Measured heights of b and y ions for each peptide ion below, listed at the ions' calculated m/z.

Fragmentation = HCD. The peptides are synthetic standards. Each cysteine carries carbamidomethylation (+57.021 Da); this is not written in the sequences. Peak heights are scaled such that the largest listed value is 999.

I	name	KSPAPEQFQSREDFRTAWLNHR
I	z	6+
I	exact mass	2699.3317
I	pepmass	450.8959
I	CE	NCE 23
156.593 | 32 [y2++]
157.097 | 32 [b3++]
175.119 | 129 [y1]
192.616 | 16 [b4++]
216.134 | 48 [b2]
241.142 | 64 [b5++]
305.663 | 64 [b6++]
312.178 | 48 [y2]
313.187 | 516 [b3]
384.224 | 951 [b4]
400.884 | 999 [y9+++]
426.221 | 177 [y3]
439.227 | 81 [y10+++]
481.277 | 81 [b5]
539.305 | 81 [y4]
563.285 | 306 [y13+++]
600.823 | 258 [y9++]
605.971 | 210 [y14+++]
610.320 | 113 [b6]
654.994 | 290 [y15+++]
697.680 | 113 [y16+++]
740.695 | 161 [y17+++]

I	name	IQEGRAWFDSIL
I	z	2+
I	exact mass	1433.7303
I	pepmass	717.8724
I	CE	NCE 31
132.102 | 120 [y1]
242.150 | 589 [b2]
245.186 | 270 [y2]
371.193 | 110 [b3]
421.219 | 50 [b7++]
494.754 | 90 [b8++]
552.267 | 380 [b9++]
584.315 | 80 [b5]
595.783 | 490 [b10++]
655.352 | 100 [b6]
841.432 | 410 [b7]
988.500 | 250 [b8]
1064.552 | 130 [y9]
1103.527 | 490 [b9]
1190.559 | 999 [b10]
1193.595 | 350 [y10]
1303.643 | 170 [b11]

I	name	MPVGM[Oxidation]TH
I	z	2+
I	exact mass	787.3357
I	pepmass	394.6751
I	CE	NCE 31
156.077 | 889 [y1]
229.101 | 80 [b2]
257.124 | 490 [y2]
328.169 | 90 [b3]
329.155 | 909 [y6++]
404.160 | 70 [y3]
461.181 | 999 [y4]
560.250 | 729 [y5]
657.302 | 400 [y6]

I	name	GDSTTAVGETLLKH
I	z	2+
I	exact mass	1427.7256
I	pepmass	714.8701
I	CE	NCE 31
156.077 | 619 [y1]
173.056 | 80 [b2]
260.088 | 90 [b3]
284.172 | 290 [y2]
397.256 | 130 [y3]
399.229 | 10 [y7++]
448.764 | 40 [y8++]
462.183 | 60 [b5]
484.282 | 50 [y9++]
510.340 | 60 [y4]
533.220 | 170 [b6]
534.806 | 160 [y10++]
585.330 | 120 [y11++]
611.388 | 140 [y5]
628.846 | 180 [y12++]
632.289 | 80 [b7]
686.359 | 20 [y13++]
689.310 | 10 [b8]
740.430 | 90 [y6]
797.452 | 999 [y7]
818.353 | 10 [b9]
896.520 | 559 [y8]
967.557 | 430 [y9]
1068.605 | 280 [y10]
1145.568 | 20 [b12]
1169.652 | 30 [y11]
1256.684 | 20 [y12]